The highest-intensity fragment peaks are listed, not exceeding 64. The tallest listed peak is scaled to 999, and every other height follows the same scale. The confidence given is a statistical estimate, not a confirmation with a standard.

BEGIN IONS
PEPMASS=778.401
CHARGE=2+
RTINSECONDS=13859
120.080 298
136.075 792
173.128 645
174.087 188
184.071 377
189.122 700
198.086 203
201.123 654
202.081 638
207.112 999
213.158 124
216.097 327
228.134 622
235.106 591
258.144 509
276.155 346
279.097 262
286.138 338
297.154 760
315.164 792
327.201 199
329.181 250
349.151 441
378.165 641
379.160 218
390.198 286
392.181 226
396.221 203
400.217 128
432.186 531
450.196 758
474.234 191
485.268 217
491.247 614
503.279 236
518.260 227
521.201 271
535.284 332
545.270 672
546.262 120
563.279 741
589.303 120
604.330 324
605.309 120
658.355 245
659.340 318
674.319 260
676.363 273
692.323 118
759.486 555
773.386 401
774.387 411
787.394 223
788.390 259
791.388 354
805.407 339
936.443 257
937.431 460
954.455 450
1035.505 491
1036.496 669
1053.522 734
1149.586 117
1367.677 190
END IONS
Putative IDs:
* AYNTLLDYVINSLG - 99%
Modified residues: none; Molecular formula: C71H110N16O23; Explained intensity: 82%; Bond coverage: 11 of 13; Peptide ends: one end was not made by the enzyme; Residues the ladder does not order: A1-Y2, L13-G14
Peak identities:
- 136.075: imm Y
- 173.128: int SL-28
- 174.087: int NS-28
- 184.071: int NS-18
- 189.122: y2
- 198.086: int NT-18
- 201.123: int SL
- 202.081: int NS
- 207.112: a2
- 213.158: int VI
- 216.097: int NT
- 228.134: int IN
- 235.106: b2
- 258.144: y3-18
- 276.155: y3
- 279.097: int DY
- 297.154: int INS-18
- 315.164: int INS
- 327.201: int VIN
- 329.181: int NTL
- 349.151: b3
- 378.165: int DYV
- 379.160: int YNT
- 390.198: y4
- 392.181: int LDY
- 432.186: b4-18
- 450.196: b4
- 485.268: y5-18
- 491.247: int LDYV
- 503.279: y5
- 535.284: a5
- 545.270: b5-18
- 563.279: b5
- 658.355: b6-18
- 659.340: b6-17
- 676.363: b6
- 773.386: b7-18
- 791.388: b7
- 936.443: b8-18
- 937.431: b8-17
- 954.455: b8
- 1035.505: b9-18
- 1036.496: b9-17
- 1053.522: b9
- 1149.586: b10-17
- 1367.677: b12

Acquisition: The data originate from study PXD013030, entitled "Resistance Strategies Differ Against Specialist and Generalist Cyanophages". Experimental condition: organism: Synechococcus; treatment: cyanophage infection. Protein digestion was performed with trypsin. Spectra were acquired by HCD fragmentation; the instrument was Q Exactive.